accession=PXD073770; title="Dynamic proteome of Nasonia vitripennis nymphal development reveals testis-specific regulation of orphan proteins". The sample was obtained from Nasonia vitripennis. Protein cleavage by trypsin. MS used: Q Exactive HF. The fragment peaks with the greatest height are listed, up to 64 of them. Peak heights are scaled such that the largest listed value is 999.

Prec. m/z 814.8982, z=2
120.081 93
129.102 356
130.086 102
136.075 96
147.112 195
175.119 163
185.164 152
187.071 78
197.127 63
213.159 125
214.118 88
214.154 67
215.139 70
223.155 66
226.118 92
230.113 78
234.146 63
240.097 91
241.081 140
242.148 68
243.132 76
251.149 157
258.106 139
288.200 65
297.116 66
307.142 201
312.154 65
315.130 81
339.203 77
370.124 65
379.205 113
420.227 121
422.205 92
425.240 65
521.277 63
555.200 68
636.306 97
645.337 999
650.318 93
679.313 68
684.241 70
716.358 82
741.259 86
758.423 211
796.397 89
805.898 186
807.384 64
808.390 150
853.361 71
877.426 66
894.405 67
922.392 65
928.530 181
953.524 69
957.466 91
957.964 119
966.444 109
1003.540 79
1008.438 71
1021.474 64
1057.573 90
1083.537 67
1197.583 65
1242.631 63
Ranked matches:
1. QEEGQEGIIPQIC[Carbamidomethyl]K	almost certain
Modifications: carbamidomethylation on C13
Precursor error: -3.5 ppm
Backbone bonds with an ion: 8 of 13
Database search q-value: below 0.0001
Observed mass: 1627.782 Da
Residues whose order the peaks leave open: Q1-E2, E3-Q5, G7-I8, P10-Q11
Ion assignments: {"129.10": "y1-18", "130.09": "y1-17", "147.11": "y1", "187.07": "int EG", "214.15": "int QI-28", "226.12": "int PQ", "230.11": "a2", "240.10": "b2-18", "241.08": "b2-17", "242.15": "int QI", "258.11": "b2", "297.12": "int EGQ-18", "307.14": "y2", "315.13": "int EGQ", "339.20": "int IPQ", "370.12": "b3-17", "420.23": "y3", "555.20": "b5-17", "645.34": "y5", "684.24": "b6-17", "741.26": "b7-17", "758.42": "y6", "805.90": "precursor-18^2", "853.36": "b8-18", "928.53": "y8", "966.44": "b9-18", "1057.57": "y9"}